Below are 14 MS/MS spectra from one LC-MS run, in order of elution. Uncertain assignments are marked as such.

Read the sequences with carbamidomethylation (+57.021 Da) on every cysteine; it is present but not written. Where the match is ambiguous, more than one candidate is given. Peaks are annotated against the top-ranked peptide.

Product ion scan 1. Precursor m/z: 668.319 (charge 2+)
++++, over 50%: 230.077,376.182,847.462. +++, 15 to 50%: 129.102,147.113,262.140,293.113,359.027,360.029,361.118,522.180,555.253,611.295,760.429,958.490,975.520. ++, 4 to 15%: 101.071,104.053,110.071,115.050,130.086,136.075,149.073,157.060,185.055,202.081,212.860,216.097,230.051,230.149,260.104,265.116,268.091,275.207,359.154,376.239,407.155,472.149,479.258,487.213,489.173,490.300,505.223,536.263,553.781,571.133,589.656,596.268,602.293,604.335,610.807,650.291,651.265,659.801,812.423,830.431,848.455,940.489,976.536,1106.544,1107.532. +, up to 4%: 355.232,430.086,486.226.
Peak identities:
mz,ion
147.113,y1
275.207,y2
490.300,y4
604.335,y5
760.429,y7
847.462,y8
975.520,y9
1106.544,y10
553.781,y10++
611.295,y11++
230.077,b2
361.118,b3
489.173,b4
129.102,y1-H2O
130.086,y1-NH3
830.431,y8-NH3
958.490,y9-NH3
479.258,y9-H2O++
602.293,y11-H2O++
472.149,b4-NH3
202.081,a2
659.801,prec-NH3++
216.097,QS internal
230.149,TK internal
260.104,MQ internal
101.071,Imm-Q
104.053,Imm-M
Ranked matches: {"NN[Deamidated]MQSGVNNTKK": "more likely than not", "N[Deamidated]NMQSGVNNTKK": "less likely"}
Positional isomers that this scan does not fully resolve.
Protein: NADH dehydrogenase [ubiquinone] iron-sulfur protein 4, mitochondrial (Ndufs4, Q9CXZ1)

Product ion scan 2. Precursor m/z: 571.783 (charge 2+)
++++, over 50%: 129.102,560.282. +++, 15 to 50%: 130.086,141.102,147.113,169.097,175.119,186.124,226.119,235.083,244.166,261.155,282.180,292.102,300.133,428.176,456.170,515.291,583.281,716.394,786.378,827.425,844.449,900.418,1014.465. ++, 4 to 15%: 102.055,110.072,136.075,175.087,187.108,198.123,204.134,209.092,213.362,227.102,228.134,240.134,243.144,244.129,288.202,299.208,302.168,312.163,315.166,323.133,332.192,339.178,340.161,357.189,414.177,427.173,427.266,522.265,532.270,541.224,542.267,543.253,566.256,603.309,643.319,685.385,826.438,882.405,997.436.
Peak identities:
mz,ion
147.113,y1
261.155,y2
560.282,y4
786.378,y6
900.418,y7
1014.465,y8
243.144,b2
357.189,b3
583.281,b5
882.405,b7
129.102,y1-H2O
130.086,y1-NH3
244.129,y2-NH3
543.253,y4-NH3
997.436,y8-NH3
226.119,b2-NH3
339.178,b3-H2O
340.161,b3-NH3
566.256,b5-NH3
414.177,PW[Oxidation]N internal
102.055,Imm-E
Ranked matches: {"KNNPEPW[Oxidation]NK": "about even", "KNNPEP[Oxidation]WNK": "less likely"}
Positional isomers that this scan does not fully resolve.

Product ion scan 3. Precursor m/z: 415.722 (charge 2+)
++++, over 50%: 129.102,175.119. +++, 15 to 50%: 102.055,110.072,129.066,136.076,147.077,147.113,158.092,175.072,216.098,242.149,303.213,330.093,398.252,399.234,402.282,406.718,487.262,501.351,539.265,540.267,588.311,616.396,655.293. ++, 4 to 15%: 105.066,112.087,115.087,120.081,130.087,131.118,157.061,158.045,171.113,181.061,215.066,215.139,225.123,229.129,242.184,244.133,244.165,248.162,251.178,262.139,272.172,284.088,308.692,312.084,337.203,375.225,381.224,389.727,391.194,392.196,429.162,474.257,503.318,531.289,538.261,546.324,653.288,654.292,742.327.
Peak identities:
mz,ion
175.119,y1
303.213,y2
402.282,y3
501.351,y4
251.178,y4++
308.692,y5++
337.203,y6++
158.045,b1
215.066,b2
330.093,b3
429.162,b4
158.092,y1-NH3
312.084,b3-H2O
406.718,prec-H2O++
102.055,Imm-E
112.087,Imm-R-NH3
Ranked matches: {"[Formyl]-EGDVVKR": "highly likely"}
Calculated monoisotopic mass: 829.4294 Da | Matched intensity: 34% | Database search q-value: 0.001 | Protein: ATP synthase F(1) complex subunit alpha, mitochondrial (Atp5f1a, Q03265)

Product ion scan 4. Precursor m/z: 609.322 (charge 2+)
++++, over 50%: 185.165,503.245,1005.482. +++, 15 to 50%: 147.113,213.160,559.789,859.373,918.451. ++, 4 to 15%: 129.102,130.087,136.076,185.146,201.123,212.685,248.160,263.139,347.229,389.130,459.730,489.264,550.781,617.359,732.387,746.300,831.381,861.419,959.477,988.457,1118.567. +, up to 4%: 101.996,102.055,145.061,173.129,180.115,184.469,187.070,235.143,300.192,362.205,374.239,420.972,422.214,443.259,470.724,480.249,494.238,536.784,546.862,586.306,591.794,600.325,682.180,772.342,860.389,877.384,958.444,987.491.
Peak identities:
mz,ion
147.113,y1
374.239,y3
489.264,y4
617.359,y5
732.387,y6
918.451,y8
459.730,y8++
1005.482,y9
503.245,y9++
1118.567,y10
559.789,y10++
213.160,b2
300.192,b3
958.444,b9
129.102,y1-H2O
130.087,y1-NH3
422.214,y7-H2O++
988.457,y9-NH3
494.238,y9-H2O++
550.781,y10-H2O++
470.724,b9-H2O++
185.165,a2
145.061,SG internal
173.129,LS-CO internal
187.070,GE internal
201.123,LS internal
389.130,SGED internal
102.055,Imm-E
Ranked matches: {"VLSGEDKS[Formyl]NIK": "highly likely"}
Calculated monoisotopic mass: 1216.6299 Da | Matched intensity: 78% | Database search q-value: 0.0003

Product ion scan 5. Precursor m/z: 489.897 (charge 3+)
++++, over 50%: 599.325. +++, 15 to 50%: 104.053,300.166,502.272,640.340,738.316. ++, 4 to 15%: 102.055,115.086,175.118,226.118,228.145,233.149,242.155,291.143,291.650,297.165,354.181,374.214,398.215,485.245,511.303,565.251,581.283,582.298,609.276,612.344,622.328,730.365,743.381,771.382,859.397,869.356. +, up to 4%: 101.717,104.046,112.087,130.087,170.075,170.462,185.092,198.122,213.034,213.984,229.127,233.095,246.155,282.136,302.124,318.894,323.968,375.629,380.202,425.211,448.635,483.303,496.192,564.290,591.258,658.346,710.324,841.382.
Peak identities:
mz,ion
175.118,y1
246.155,y2
374.214,y3
502.272,y4
599.325,y5
300.166,y5++
730.365,y6
228.145,b2
496.192,b4
609.276,b5
738.316,b6
869.356,b7
229.127,y2-NH3
485.245,y4-NH3
582.298,y5-NH3
291.650,y5-NH3++
297.165,b3-H3PO4
398.215,b4-H3PO4
511.303,b5-H3PO4
591.258,b5-H2O
640.340,b6-H3PO4
771.382,b7-H3PO4
581.283,a5
710.324,a6
198.122,PQ-CO internal
226.118,PQ internal
425.211,PQQA internal
102.055,Imm-E
104.053,Imm-M
112.087,Imm-R-NH3
Ranked matches: {"RAS[Phospho]TIEMPQQAR": "highly likely"}
Calculated monoisotopic mass: 1466.6701 Da | Matched intensity: 79% | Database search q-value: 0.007 | Protein: Phospholamban (Pln, P61014)

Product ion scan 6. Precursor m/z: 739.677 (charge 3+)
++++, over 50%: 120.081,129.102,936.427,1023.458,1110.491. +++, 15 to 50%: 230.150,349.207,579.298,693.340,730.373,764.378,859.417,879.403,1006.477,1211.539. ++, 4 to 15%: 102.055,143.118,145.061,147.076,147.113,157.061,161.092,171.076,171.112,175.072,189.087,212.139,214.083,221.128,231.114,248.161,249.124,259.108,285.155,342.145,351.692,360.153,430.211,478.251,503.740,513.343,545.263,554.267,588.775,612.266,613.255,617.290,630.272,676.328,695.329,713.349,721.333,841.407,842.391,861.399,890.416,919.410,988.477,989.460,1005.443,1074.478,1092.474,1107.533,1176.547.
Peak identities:
mz,ion
147.113,y1
248.161,y2
349.207,y3
478.251,y4
579.298,y5
693.340,y6
764.378,y7
879.403,y8
936.427,y9
1023.458,y10
1110.491,y11
1211.539,y12
230.150,b2
617.290,b6
730.373,b7
859.417,b8
430.211,b8++
1006.477,b9
503.740,b9++
1107.533,b10
554.267,b10++
129.102,y1-H2O
231.114,y4-NH3++
861.399,y8-H2O
1005.443,y10-H2O
1092.474,y11-H2O
212.139,b2-H2O
713.349,b7-NH3
841.407,b8-H2O
842.391,b8-NH3
988.477,b9-H2O
989.460,b9-NH3
545.263,b10-H2O++
1176.547,b11-H2O
588.775,b11-H2O++
143.118,GL-CO internal
145.061,SG internal
147.076,SS-CO internal
157.061,SS-H2O internal
161.092,TS-CO internal
171.076,TS-H2O internal
171.112,GL internal
175.072,SS internal
189.087,TS internal
221.128,FT-CO internal
249.124,FT internal
285.155,NGL internal
102.055,Imm-E
120.081,Imm-F
Ranked matches: {"TKSENGLEFTSSGS[Formyl]ANTETTK": "highly likely"}
Calculated monoisotopic mass: 2216.0081 Da | Matched intensity: 91% | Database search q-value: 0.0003 | Protein: Non-selective voltage-gated ion channel VDAC1 (Vdac1, Q60932)

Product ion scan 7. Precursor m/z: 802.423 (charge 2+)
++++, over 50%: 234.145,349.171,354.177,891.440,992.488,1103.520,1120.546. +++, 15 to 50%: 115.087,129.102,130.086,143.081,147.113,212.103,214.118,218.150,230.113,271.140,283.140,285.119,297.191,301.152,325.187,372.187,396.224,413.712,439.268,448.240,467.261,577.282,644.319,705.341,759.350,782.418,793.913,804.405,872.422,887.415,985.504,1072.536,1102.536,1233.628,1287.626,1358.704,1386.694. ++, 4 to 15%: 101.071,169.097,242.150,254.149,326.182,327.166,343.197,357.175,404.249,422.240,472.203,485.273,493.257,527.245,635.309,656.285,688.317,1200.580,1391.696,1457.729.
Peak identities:
mz,ion
147.113,y1
218.150,y2
404.249,y4
872.422,b8
985.504,b9
493.257,b9++
1072.536,b10
1287.626,b12
1386.694,b13
1457.729,b14
129.102,y1-H2O
130.086,y1-NH3
635.309,b12-H2O++
1358.704,a13
793.913,prec-NH3++
101.071,Imm-Q
Ranked matches: {"RGNNTTS[Formyl]LLSQSVAK": "less likely", "RGNNT[Formyl]TSLLSQSVAK": "less likely", "RGNNTT[Formyl]SLLSQSVAK": "less likely"}
Positional isomers that this scan does not fully resolve.
Protein: Cytochrome b-c1 complex subunit 2, mitochondrial (Uqcrc2, Q9DB77)

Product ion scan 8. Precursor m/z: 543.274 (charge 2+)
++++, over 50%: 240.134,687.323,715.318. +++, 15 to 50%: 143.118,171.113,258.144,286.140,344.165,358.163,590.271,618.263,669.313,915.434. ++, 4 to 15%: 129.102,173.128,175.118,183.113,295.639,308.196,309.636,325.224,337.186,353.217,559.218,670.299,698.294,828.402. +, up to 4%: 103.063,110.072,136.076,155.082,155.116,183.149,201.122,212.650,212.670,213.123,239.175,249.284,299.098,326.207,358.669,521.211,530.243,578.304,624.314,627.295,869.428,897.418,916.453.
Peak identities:
mz,ion
175.118,y1
521.211,y4
618.263,y5
309.636,y5++
715.318,y6
358.163,y6++
828.402,y7
915.434,y8
171.113,b2
258.144,b3
698.294,y6-NH3
897.418,y8-H2O
240.134,b3-H2O
353.217,b4-H2O
143.118,a2
173.128,LS-CO internal
183.113,LS-H2O internal
201.122,LS internal
308.196,LPP internal
Ranked matches: {"GLSLPPACS[Formyl]R": "highly likely"}
Calculated monoisotopic mass: 1084.5335 Da | Matched intensity: 58% | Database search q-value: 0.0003 | Protein: Creatine kinase S-type, mitochondrial (Ckmt2, Q6P8J7)

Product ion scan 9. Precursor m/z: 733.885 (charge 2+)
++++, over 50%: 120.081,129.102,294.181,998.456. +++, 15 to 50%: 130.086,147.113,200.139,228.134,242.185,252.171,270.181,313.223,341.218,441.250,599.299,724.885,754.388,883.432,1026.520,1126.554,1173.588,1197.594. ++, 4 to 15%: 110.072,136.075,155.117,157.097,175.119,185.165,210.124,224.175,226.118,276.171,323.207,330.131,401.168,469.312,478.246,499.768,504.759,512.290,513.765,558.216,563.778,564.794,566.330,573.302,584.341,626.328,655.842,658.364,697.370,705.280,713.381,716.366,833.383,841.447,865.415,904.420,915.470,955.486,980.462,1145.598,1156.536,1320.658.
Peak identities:
mz,ion
147.113,y1
294.181,y2
441.250,y3
512.290,y4
626.328,y5
697.370,y6
754.388,y7
883.432,y8
998.456,y9
1126.554,y10
563.778,y10++
1197.594,y11
599.299,y11++
655.842,y12++
157.097,b1
270.181,b2
341.218,b3
469.312,b4
584.341,b5
713.381,b6
841.447,b8
955.486,b9
478.246,b9++
1026.520,b10
513.765,b10++
1173.588,b11
1320.658,b12
130.086,y1-NH3
276.171,y2-H2O
865.415,y8-H2O
252.171,b2-H2O
323.207,b3-H2O
566.330,b5-H2O
504.759,b10-H2O++
129.102,a1
242.185,a2
313.223,a3
1145.598,a11
724.885,prec-H2O++
200.139,AK internal
120.081,Imm-F
Ranked matches: {"[Formyl]-KIAKDEGANAFFK": "highly likely"}
Calculated monoisotopic mass: 1465.7565 Da | Matched intensity: 85% | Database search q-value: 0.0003 | Protein: ADP/ATP translocase 1 (Slc25a4, P48962)

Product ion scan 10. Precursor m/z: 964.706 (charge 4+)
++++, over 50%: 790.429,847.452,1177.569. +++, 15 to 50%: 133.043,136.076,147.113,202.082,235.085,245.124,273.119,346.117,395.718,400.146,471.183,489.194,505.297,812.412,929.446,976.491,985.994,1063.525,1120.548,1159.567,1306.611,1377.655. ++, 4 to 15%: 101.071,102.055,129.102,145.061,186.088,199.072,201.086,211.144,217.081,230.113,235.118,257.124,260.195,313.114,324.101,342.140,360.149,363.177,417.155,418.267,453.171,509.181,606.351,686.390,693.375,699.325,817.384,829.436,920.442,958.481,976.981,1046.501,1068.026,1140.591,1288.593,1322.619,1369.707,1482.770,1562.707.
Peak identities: no assignments
Ranked matches: no reliable match

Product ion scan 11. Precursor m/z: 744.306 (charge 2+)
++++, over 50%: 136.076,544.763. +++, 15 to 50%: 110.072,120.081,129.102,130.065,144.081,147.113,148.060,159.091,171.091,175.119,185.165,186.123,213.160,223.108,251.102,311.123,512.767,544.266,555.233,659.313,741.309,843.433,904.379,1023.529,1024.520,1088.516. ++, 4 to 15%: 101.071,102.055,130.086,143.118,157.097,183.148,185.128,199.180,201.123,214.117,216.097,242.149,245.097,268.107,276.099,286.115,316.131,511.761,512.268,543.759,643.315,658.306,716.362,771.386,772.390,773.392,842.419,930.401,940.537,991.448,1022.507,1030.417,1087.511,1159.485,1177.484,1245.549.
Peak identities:
mz,ion
148.060,y1
311.123,y2
555.233,b5
741.309,b6
904.379,b7
1177.484,b9
1159.485,b9-H2O
101.071,Imm-Q
102.055,Imm-E
110.072,Imm-H
136.076,Imm-Y
159.091,Imm-W
Ranked matches: {"TMGHQWYWSYE": "more likely than not"}

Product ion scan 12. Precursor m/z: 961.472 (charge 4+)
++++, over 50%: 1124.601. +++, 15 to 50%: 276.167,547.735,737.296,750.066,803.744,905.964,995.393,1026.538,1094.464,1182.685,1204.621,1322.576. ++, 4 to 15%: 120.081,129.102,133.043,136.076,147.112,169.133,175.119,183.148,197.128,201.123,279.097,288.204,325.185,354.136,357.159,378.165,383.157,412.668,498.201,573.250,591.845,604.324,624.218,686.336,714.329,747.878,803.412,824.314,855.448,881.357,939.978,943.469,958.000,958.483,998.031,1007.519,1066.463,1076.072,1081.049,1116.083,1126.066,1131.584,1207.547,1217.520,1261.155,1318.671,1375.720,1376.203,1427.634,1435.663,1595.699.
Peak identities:
mz,ion
175.119,y1
276.167,y2
747.878,y12++
855.448,y14++
905.964,y15++
998.031,y17++
1026.538,y18++
1076.072,y19++
1124.601,y20++
750.066,y20+++
1204.621,y21++
803.412,y21+++
1261.155,y22++
1318.671,y23++
624.218,b5
737.296,b6
881.357,b8
995.393,b9
1094.464,b10
1207.547,b11
1322.576,b12
1435.663,b13
1595.699,b14
1116.083,y20-NH3++
169.133,PV-CO internal
197.128,PV internal
201.123,LS internal
325.185,PVGA internal
357.159,CPV internal
120.081,Imm-F
133.043,Imm-C(cam)
136.076,Imm-Y
803.744,y21+++ iso1
Ranked matches: {"M[Oxidation]FMS[Dehydrated]ELSGNVIDICPVGALTSKPYAFTARPWETR": "about even", "M[Oxidation]FMSE[Dehydrated]LSGNVIDICPVGALTSKPYAFTARPWETR": "less likely", "M[Oxidation]FMSELS[Dehydrated]GNVIDICPVGALTSKPYAFTARPWETR": "less likely", "MFM[Oxidation]S[Dehydrated]ELSGNVIDICPVGALTSKPYAFTARPWETR": "less likely"}
Positional isomers that this scan does not fully resolve.
Protein: NADH-ubiquinone oxidoreductase 75 kDa subunit, mitochondrial (Ndufs1, Q91VD9)

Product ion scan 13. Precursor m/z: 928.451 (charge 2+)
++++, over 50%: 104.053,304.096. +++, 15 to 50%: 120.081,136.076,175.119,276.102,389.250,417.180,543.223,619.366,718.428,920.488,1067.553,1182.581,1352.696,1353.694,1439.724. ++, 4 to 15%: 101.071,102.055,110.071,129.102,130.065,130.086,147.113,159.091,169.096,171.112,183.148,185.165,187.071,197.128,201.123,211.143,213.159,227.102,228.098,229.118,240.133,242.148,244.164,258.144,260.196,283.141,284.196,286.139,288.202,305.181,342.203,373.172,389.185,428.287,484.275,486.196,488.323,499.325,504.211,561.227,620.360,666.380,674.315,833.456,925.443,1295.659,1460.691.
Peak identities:
mz,ion
175.119,y1
288.202,y2
389.250,y3
488.323,y4
619.366,y5
718.428,y6
833.456,y7
920.488,y8
1067.553,y9
1182.581,y10
1295.659,y11
1352.696,y12
1439.724,y13
304.096,b3
417.180,b4
504.211,b5
561.227,b6
674.315,b7
486.196,b5-H2O
543.223,b6-H2O
276.102,a3
389.185,a4
171.112,GL internal
201.123,IS internal
229.118,LD internal
240.133,ISG-H2O internal
258.144,ISG internal
286.139,GLD internal
373.172,SGLD internal
104.053,Imm-M
120.081,Imm-F
1353.694,y12 iso1
Ranked matches: {"[Formyl]-SGMISGLDFSDVMVTIR": "more likely than not", "S[Formyl]GMISGLDFSDVMVTIR": "less likely"}
Positional isomers that this scan does not fully resolve.
Protein: Electrogenic aspartate/glutamate antiporter SLC25A12, mitochondrial (Slc25a12, Q8BH59)

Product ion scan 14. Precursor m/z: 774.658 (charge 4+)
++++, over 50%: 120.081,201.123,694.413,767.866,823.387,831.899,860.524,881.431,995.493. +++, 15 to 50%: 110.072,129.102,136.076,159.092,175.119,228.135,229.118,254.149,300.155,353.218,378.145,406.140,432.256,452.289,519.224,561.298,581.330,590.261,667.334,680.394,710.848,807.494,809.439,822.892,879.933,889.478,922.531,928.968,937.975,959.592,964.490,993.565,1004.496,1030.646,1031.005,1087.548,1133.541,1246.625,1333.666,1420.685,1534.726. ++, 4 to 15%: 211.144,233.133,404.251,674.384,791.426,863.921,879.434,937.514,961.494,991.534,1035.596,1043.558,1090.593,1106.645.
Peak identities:
mz,ion
175.119,y1
432.256,y3
561.298,y4
674.384,y5
889.478,y7
1004.496,y8
1133.541,y9
1246.625,y10
1333.666,y11
667.334,y11++
1420.685,y12
710.848,y12++
1534.726,y13
767.866,y13++
831.899,y14++
881.431,y15++
937.975,y16++
995.493,y17++
1031.005,y18++
1087.548,y19++
229.118,b2
581.330,b5
680.394,b6
809.439,b7
922.531,b8
1035.596,b9
1106.645,b10
822.892,y14-H2O++
823.387,y14-NH3++
928.968,y16-H2O++
791.426,b7-H2O
201.123,a2
211.144,LP internal
228.135,VQ internal
254.149,PK[Formyl] internal
300.155,LAD internal
353.218,PK[Formyl]V internal
452.289,PK[Formyl]VV internal
694.413,PK[Formyl]VVEL internal
Ranked matches: {"DLPK[Formyl]VVELLADIVQNSSLEDSQIEKER": "about even", "[Formyl]-DLPKVVELLADIVQNSSLEDSQIEKER": "less likely"}
Positional isomers that this scan does not fully resolve.

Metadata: Sample: Mus musculus. Conditions of this sample: genotype: wild type; material: heart; extract: integral membrane fraction (carbonate-extracted); time: adult. Protein digestion was performed with trypsin.